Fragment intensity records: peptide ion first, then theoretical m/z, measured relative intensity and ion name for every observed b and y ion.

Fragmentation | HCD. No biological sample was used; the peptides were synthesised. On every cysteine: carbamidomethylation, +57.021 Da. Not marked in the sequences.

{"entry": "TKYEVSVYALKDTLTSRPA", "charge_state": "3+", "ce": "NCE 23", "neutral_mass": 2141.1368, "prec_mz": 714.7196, "peak_mz": [187.108, 230.150, 393.213, 494.775, 531.289, 551.317, 621.324, 644.373, 668.367, 699.369, 708.356, 761.417, 806.435, 810.951, 860.447, 875.473, 957.004, 978.525, 1154.609], "height": [1406, 2905, 466, 340, 614, 411, 578, 394, 412, 612, 1853, 875, 804, 1348, 887, 2152, 10000, 822, 479], "ann": ["y2", "b2", "b3", "y9^2", "y5", "y10^2", "b5", "y6", "y12^2", "b12^2", "b6", "y14^2", "b14^2", "y15^2", "y8", "y16^2", "y17^2", "b17^2", "b10"]}

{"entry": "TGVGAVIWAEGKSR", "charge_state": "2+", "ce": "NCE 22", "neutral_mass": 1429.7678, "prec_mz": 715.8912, "peak_mz": [175.119, 258.145, 262.151, 315.166, 386.203, 390.246, 447.267, 485.272, 523.293, 576.310, 587.322, 598.356, 636.857, 647.347, 665.367, 784.435, 833.426, 855.472, 946.510, 1045.579, 1116.616, 1173.637], "height": [413, 526, 710, 397, 2834, 390, 1700, 4998, 634, 1949, 6484, 3977, 3486, 4609, 439, 1549, 10000, 548, 8906, 4631, 501, 2686], "ann": ["y1", "b3", "y2", "b4", "b5", "y3", "y4", "b6", "y9^2", "y5", "y11^2", "b7", "y12^2", "y6", "y13^2", "b8", "y7", "b9", "y8", "y9", "y10", "y11"]}

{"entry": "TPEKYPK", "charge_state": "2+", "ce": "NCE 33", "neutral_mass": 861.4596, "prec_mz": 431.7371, "peak_mz": [147.113, 199.108, 244.166, 381.213, 619.309, 664.366], "height": [5400, 7456, 709, 2257, 699, 10000], "ann": ["y1", "b2", "y2", "y6^2", "b5", "y5"]}

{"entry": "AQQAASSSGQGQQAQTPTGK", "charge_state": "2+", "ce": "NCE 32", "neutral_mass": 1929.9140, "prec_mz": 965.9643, "peak_mz": [200.103, 204.134, 305.182, 328.162, 399.199, 402.235, 470.236, 503.282, 557.268, 631.341, 702.378, 830.437, 916.412, 973.433, 1015.517, 1200.597, 1287.629, 1374.661, 1461.693, 1532.730], "height": [2415, 1586, 804, 1599, 1847, 10000, 1837, 4136, 684, 1639, 2411, 1049, 375, 533, 2661, 1544, 2070, 1873, 2817, 1472], "ann": ["b2", "y2", "y3", "b3", "b4", "y4", "b5", "y5", "b6", "y6", "y7", "y8", "b10", "b11", "y10", "y12", "y13", "y14", "y15", "y16"]}

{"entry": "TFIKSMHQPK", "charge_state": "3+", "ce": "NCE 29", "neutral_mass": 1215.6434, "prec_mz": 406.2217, "peak_mz": [147.113, 244.166, 249.123, 255.145, 362.207, 364.181, 372.224, 428.229, 484.771, 487.250, 509.283, 558.305, 640.324, 727.356, 855.451], "height": [3723, 5229, 2224, 938, 728, 875, 1244, 7896, 6562, 247, 1909, 3101, 1476, 10000, 3735], "ann": ["y1", "y2", "b2", "y4^2", "b3", "y6^2", "y3", "y7^2", "y8^2", "b8^2", "y4", "y9^2", "y5", "y6", "y7"]}

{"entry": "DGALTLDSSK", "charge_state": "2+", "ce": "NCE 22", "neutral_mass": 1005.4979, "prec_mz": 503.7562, "peak_mz": [147.113, 173.056, 234.145, 244.093, 321.177, 357.177, 382.213, 417.732, 436.204, 446.243, 458.225, 549.288, 571.309, 650.336, 686.336, 763.420, 773.368, 834.457, 891.478], "height": [190, 1582, 216, 4846, 477, 2520, 621, 420, 1265, 207, 992, 3025, 146, 10000, 153, 4590, 102, 1046, 374], "ann": ["y1", "b2", "y2", "b3", "y3", "b4", "y7^2", "y8^2", "y4", "y9^2", "b5", "y5", "b6", "y6", "b7", "y7", "b8", "y8", "y9"]}

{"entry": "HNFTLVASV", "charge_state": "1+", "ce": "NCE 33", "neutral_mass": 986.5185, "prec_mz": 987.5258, "peak_mz": [252.109, 399.178, 500.225, 613.309, 712.378, 783.415], "height": [10000, 2959, 3564, 5454, 3906, 1525], "ann": ["b2", "b3", "b4", "b5", "b6", "b7"]}

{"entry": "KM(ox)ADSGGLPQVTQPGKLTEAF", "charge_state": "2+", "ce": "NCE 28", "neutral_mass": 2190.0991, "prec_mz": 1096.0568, "peak_mz": [166.086, 237.123, 276.138, 347.175, 366.166, 462.202, 467.214, 501.240, 549.234, 580.298, 606.255, 663.277, 708.380, 708.393, 765.414, 776.361, 806.412, 821.944, 862.467, 862.954, 873.413, 913.477, 977.999, 990.525, 1001.472, 1013.517, 1032.009, 1091.573, 1100.541, 1190.642, 1201.588, 1329.647, 1415.753], "height": [220, 146, 691, 329, 93, 1759, 175, 619, 384, 279, 351, 372, 875, 875, 515, 6172, 303, 305, 10000, 2222, 331, 1017, 1876, 845, 850, 2251, 174, 1765, 1660, 634, 757, 2211, 2181], "ann": ["y1", "y2", "b2", "b3", "y3", "b4", "y4", "b10^2", "b5", "y5", "b6", "b7", "y13^2", "y6", "y7", "b8", "b16^2", "y16^2", "y8", "b17^2", "b9", "b18^2", "b19^2", "y9", "b10", "b20^2", "y20^2", "y10", "b11", "y11", "b12", "b13", "y13"]}

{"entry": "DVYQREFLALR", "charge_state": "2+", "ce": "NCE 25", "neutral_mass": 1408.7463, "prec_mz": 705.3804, "peak_mz": [175.119, 215.103, 288.203, 359.240, 378.166, 472.324, 526.264, 561.783, 598.333, 619.393, 647.867, 662.326, 748.435, 938.437, 1051.521, 1122.558, 1235.642], "height": [2539, 372, 263, 365, 165, 209, 149, 366, 478, 658, 10000, 352, 405, 143, 235, 506, 484], "ann": ["y1", "b2", "y2", "y3", "b3", "y4", "b8^2", "b9^2", "y9^2", "y5", "y10^2", "b5", "y6", "b7", "b8", "b9", "b10"]}

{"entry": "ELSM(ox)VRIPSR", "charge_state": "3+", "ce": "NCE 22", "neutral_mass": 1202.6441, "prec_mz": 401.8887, "peak_mz": [175.119, 180.106, 236.648, 243.134, 262.151, 314.698, 359.204, 364.232, 437.750, 481.266, 537.808], "height": [165, 284, 22, 106, 90, 1081, 2520, 2177, 1555, 10000, 363], "ann": ["y1", "y3^2", "y4^2", "b2", "y2", "y5^2", "y3", "y6^2", "y7^2", "y8^2", "y9^2"]}

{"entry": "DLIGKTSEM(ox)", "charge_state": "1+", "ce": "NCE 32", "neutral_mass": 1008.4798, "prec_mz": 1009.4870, "peak_mz": [166.053, 229.118, 295.096, 342.202, 382.128, 399.224, 483.176, 527.319, 611.271, 628.366, 668.292, 715.398, 781.376, 844.441, 894.460], "height": [1143, 9932, 712, 4802, 1376, 3601, 1593, 2546, 3149, 10000, 9956, 2805, 2874, 4233, 1155], "ann": ["y1", "b2", "y2", "b3", "y3", "b4", "y4", "b5", "y5", "b6", "y6", "b7", "y7", "b8", "y8"]}

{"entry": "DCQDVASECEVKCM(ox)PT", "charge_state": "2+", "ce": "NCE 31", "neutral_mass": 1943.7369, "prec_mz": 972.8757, "peak_mz": [217.118, 276.065, 364.154, 404.123, 519.150, 524.184, 618.219, 652.279, 664.270, 689.256, 751.348, 776.288, 791.303, 880.390, 905.331, 1040.421, 1065.361, 1169.464, 1194.404, 1256.496, 1293.472, 1327.533, 1426.601, 1541.628, 1581.598, 1728.633], "height": [9102, 6035, 1127, 3433, 10000, 1106, 3438, 6909, 248, 2085, 1810, 543, 303, 833, 399, 2878, 141, 999, 387, 3337, 348, 4248, 812, 515, 297, 462], "ann": ["y2", "b2", "y3", "b3", "b4", "y4", "b5", "y5", "y11^2", "b6", "y6", "b7", "b13^2", "y7", "b8", "y8", "b9", "y9", "b10", "y10", "b11", "y11", "y12", "y13", "b13", "b14"]}

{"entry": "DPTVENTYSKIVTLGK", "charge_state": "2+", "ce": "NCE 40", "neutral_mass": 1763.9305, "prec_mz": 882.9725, "peak_mz": [147.113, 204.134, 213.087, 314.135, 317.218, 413.203, 418.266, 517.334, 542.246, 630.419, 656.289, 676.875, 757.336, 758.513, 845.545, 920.400, 1007.432, 1008.609, 1109.656, 1223.699, 1248.611, 1352.742], "height": [2279, 7495, 4636, 10000, 3018, 1092, 4133, 2070, 1605, 1168, 205, 142, 522, 638, 886, 172, 197, 471, 328, 420, 152, 260], "ann": ["y1", "y2", "b2", "b3", "y3", "b4", "y4", "y5", "b5", "y6", "b6", "y12^2", "b7", "y7", "y8", "b8", "b9", "y9", "y10", "y11", "b11", "y12"]}

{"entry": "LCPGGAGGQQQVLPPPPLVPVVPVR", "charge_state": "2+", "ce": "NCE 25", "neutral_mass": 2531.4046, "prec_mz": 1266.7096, "peak_mz": [175.119, 274.122, 371.240, 470.309, 556.255, 633.900, 666.430, 670.298, 765.498, 798.356, 926.415, 975.635, 1024.604, 1054.474, 1072.688, 1130.152, 1153.542, 1169.740, 1363.679, 1379.877, 1460.731, 1478.946, 1607.004, 1735.063, 1866.990], "height": [801, 286, 3208, 576, 410, 356, 8984, 342, 608, 1049, 1098, 528, 274, 988, 914, 10000, 4712, 3035, 1302, 3774, 551, 804, 516, 473, 623], "ann": ["y1", "b2", "y3", "y4", "b6", "y12^2", "y6", "b8", "y7", "b9", "b10", "y9", "y20^2", "b11", "y10", "y23^2", "b12", "y11", "b14", "y13", "b15", "y14", "y15", "y16", "b19"]}